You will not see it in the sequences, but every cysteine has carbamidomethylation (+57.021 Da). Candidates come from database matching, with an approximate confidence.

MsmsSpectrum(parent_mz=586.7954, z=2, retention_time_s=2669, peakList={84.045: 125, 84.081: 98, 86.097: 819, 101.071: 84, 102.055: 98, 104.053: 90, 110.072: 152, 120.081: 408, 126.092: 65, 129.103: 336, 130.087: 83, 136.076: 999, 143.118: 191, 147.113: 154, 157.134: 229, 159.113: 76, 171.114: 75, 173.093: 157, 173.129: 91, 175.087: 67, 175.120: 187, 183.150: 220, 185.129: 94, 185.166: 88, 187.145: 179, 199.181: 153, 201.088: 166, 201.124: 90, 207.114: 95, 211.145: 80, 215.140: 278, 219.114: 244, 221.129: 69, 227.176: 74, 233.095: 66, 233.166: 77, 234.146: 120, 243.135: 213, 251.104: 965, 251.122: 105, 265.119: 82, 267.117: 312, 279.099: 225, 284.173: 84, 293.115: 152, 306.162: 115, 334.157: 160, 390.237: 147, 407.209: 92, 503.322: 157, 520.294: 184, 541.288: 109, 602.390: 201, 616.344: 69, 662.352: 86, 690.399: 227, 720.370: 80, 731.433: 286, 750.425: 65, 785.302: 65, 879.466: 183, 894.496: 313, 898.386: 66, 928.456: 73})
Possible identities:
1) DYYEVLGVSK (99%)
PTMs: none; Calculated monoisotopic mass: 1171.5761 Da; Matched intensity: 45%; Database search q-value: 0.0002; Order not fixed by the main ion series: D1-Y2, G7-V8
Matched peaks:
84.045 imm. E-H2O
84.081 imm. K-NH3
86.097 imm. L/I
102.055 imm. E
129.103 y1-H2O
130.087 y1-NH3
136.076 imm. Y
147.113 y1
234.146 y2
251.104 a2
279.099 b2
390.237 y4
503.322 y5
602.390 y6
731.433 y7
894.496 y8

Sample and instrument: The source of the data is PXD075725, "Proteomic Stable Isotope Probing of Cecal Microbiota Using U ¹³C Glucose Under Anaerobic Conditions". Sample details: organism: mouse cecal microbiota; treatment: 100% U-13C glucose labelling; medium: deoxygenated M9 medium with 0.3 g/L sodium thioglycolate; setting: anaerobic incubation. The proteins underwent trypsin digestion. Which instrument and fragmentation? Orbitrap Fusion Lumos and HCD.